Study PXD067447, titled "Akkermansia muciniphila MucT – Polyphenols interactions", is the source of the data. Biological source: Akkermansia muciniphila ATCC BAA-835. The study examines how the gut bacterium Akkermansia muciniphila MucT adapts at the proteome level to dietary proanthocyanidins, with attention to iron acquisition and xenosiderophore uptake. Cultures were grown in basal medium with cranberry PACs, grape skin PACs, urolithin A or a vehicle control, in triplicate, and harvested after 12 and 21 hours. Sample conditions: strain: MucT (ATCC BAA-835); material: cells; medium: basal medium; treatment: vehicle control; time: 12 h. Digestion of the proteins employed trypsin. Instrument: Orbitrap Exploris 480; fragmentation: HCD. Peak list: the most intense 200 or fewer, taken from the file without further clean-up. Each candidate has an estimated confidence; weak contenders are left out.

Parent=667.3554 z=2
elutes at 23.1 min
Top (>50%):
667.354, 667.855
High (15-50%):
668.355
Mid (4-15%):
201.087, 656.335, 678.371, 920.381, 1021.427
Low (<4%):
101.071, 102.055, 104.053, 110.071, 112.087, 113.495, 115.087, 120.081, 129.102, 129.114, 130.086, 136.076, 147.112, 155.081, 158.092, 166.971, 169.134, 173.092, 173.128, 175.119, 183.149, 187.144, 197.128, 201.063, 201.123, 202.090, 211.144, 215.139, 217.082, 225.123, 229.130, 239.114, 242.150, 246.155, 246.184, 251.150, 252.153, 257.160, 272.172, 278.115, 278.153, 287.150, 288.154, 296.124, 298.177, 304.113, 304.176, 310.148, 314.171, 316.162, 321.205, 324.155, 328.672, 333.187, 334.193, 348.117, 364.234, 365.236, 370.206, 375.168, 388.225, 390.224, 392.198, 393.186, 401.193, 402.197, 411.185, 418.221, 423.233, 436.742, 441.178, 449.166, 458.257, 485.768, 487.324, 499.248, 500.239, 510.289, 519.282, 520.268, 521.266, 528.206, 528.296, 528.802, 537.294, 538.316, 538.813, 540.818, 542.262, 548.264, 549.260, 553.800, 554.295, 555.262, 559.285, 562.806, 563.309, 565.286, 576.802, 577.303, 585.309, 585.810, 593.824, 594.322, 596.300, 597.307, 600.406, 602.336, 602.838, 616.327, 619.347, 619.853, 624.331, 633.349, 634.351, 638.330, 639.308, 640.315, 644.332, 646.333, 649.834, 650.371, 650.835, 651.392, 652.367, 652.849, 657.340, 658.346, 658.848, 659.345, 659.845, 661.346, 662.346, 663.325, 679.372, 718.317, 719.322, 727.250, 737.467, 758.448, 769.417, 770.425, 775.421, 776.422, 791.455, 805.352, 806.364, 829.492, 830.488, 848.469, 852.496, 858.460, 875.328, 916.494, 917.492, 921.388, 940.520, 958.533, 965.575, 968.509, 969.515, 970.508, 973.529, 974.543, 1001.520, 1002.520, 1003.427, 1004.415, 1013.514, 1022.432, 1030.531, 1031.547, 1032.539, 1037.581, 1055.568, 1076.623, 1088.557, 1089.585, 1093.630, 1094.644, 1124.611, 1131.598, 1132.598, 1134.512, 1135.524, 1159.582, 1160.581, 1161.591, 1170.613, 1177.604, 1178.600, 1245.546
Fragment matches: imm(E) at 102.06, imm(R-NH3) at 112.09, imm(F) at 120.08, imm(R) at 129.11, y1-NH3 at 158.09, y1 at 175.12, y2-NH3 at 229.13, y2 at 246.16, b2-NH3 at 287.15, b2-NH3 iso1 at 288.15, b2 at 304.18, y3-NH3 at 316.16, internal PPE at 324.16, y6²⁺ at 328.67, y3 at 333.19, y3 iso1 at 334.19, a3 at 390.22, b3-NH3 at 401.19, b3-NH3 iso1 at 402.20, internal PPES at 411.19, b3 at 418.22, b7²⁺ at 436.74, a4 at 537.29, y5-NH3 at 542.26, b4-NH3 at 548.26, y5 at 559.29, b4 at 565.29, y10-NH3²⁺ at 585.31, y10-NH3²⁺ iso1 at 585.81, y10²⁺ at 593.82, y6-H2O at 638.33, y6-NH3 at 639.31, y6-NH3 iso1 at 640.32, y6 at 656.34, y6 iso1 at 657.34, y6 iso2 at 658.35, parent-NH3²⁺ at 658.85, parent-NH3²⁺ iso1 at 659.35, parent-NH3²⁺ iso2 at 659.85, b5-NH3 at 661.35, b5-NH3 iso1 at 662.35, parent²⁺ at 667.35, parent²⁺ iso1 at 667.86, parent²⁺ iso2 at 668.36, b5 at 678.37, b5 iso1 at 679.37, y7 at 769.42, y7 iso1 at 770.43, b6 at 775.42, b6 iso1 at 776.42, y8 at 916.49, y8 iso1 at 917.49, a8 at 973.53, b8 at 1001.52, b8 iso1 at 1002.52, y9-NH3 at 1013.51, y9 at 1030.53, b9 at 1088.56, a10 at 1131.60, a10 iso1 at 1132.60, b10 at 1159.58, b10 iso1 at 1160.58, b10 iso2 at 1161.59
Match: FRNFLPPESAR [0.99]
Mods: none; Mass error: +1.8 ppm; Matched intensity: 74%; Backbone bonds with an ion: 10 of 10; Source protein: Twitching motility protein (Amuc_0166, B2ULW6); Location: 346-356; Protein's organism: Akkermansia muciniphila; Measured neutral mass: 1332.696 Da